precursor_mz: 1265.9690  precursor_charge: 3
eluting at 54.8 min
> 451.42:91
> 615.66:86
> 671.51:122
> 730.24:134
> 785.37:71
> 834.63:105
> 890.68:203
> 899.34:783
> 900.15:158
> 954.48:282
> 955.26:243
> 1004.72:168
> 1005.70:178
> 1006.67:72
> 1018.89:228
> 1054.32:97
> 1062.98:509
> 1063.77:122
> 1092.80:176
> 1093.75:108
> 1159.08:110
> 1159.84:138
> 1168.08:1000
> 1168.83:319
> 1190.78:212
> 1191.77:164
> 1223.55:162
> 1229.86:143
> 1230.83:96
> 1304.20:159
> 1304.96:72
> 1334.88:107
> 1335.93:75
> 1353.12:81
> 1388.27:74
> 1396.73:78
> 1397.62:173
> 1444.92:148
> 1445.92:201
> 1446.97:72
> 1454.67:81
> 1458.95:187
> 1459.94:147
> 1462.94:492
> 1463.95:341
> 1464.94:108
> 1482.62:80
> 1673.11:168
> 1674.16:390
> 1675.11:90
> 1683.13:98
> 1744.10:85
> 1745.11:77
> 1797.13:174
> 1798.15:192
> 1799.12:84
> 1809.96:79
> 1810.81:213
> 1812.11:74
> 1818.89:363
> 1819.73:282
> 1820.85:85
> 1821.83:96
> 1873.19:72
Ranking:
- [TMTpro]-QTNNQNWGSQPIAQQPLQGGDHSGNYGYK[TMTpro] (confidence 99%)
Formula: C152[13C]14H249N45[15N]4O53 | Calculated mass: 3794.8646 Da | Mass error: +5.4 ppm | From protein: Heterogeneous nuclear ribonucleoprotein Q (SYNCRIP, O60506) | Position in protein: 579-607 | Organism: Homo sapiens | Observed mass: 3794.885 Da | Residues whose order the peaks leave open: Q1-Q5, G8-S9, P11-I12, P16-Q18, G19-D21, G24-N25, G27-Y28
Labelled peaks: y19++ (1168.08), y14++ (899.34), y17++ (1062.98), b10 (1462.94), b10 isotope (1463.95), b7 (1190.78), b5 (890.68), b10-NH3 (1445.92), y14 isotope (1798.15), y11 (1458.95), y6 (1005.70), y7 (1092.80), y14 (1797.13), b12 (1673.11), b6 (1004.72), b7 isotope (1191.77), b10-H2O or y24-H2O++ (1444.92), y11 isotope (1459.94), y8 (1229.86), y11++ (730.24), y3 (671.51), y7 isotope (1093.75), b9 (1334.88), y4 (834.63), y1 (451.42), y8++ (615.66), b13 (1744.10), b22++ (1353.12), b13 isotope (1745.11), b9 isotope (1335.93), y6 isotope (1006.67), b10-NH3 isotope (1446.97)

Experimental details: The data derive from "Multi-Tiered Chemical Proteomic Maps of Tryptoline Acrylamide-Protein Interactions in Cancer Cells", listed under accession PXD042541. The specimen is from Homo sapiens. Experimental condition: strain: Ramos; material: cells. Digestion: trypsin. Fragmentation = CID. Fragments were measured at unit resolution, so match them within 0.5 m/z.